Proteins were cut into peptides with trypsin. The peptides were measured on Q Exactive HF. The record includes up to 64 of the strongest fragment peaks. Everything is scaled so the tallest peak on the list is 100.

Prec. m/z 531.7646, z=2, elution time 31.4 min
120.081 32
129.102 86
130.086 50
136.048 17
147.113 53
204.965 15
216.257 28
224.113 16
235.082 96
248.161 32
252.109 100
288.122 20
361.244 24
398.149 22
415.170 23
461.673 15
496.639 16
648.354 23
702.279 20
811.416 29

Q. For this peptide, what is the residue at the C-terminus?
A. Lysine, i.e. K.

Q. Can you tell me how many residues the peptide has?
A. Number of residues: 9.

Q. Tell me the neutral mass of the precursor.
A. In daltons, 1061.515, from (m/z − 1.00728) × 2.

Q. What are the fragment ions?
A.
147.113,y1
248.161,y2
361.244,y3
648.354,y6
811.416,y7
252.109,b2
415.170,b3
702.279,b6
129.102,y1-18
130.086,y1-17
235.082,b2-17
398.149,b3-17
224.113,a2

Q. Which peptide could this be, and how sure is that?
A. NHYTGELTK (very strong)